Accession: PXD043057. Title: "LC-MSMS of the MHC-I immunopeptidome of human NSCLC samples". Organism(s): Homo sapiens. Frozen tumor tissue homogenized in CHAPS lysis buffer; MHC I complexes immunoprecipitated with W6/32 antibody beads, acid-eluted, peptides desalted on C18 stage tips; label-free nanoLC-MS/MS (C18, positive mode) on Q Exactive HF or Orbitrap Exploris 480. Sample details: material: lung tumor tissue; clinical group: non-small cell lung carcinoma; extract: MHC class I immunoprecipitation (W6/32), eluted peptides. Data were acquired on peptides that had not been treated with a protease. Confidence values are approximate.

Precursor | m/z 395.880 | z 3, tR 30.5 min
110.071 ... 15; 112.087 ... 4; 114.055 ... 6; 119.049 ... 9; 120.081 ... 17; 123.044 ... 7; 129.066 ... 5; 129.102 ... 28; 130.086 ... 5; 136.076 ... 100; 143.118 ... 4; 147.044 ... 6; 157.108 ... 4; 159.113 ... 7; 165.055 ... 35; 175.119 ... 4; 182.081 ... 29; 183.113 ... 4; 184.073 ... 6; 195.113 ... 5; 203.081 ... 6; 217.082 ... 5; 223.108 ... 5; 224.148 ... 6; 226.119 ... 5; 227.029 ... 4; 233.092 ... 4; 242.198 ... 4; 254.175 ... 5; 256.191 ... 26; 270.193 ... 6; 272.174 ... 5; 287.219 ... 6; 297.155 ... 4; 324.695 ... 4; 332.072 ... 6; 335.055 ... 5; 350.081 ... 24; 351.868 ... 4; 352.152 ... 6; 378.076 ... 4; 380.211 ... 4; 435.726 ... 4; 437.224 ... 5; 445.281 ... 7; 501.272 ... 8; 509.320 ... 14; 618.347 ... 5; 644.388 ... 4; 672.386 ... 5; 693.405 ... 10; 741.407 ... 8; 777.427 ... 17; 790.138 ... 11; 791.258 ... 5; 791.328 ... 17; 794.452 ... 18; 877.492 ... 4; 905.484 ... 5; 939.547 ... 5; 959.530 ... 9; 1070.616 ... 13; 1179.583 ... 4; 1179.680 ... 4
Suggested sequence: RIKYSEQVY [secure, 99%]
Modifications: none; Monoisotopic mass: 1184.6190 Da; Cleavages seen: 5 of 8; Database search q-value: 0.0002; Source protein: Serine/threonine-protein phosphatase 2B catalytic subunit gamma isoform (PPP3CC, P48454); Measured neutral mass: 1184.618 Da
What each peak is: R-NH3 immonium 112.087; Y immonium 136.076; y(1)+ 182.081; a(2)+ 242.198; b(2)+ 270.193; b(4)-H2O++ 272.174; b(5)++ 324.695; b(6)-H2O++ 380.211; b(6)+ 777.427; a(7)+ 877.492; b(7)+ 905.484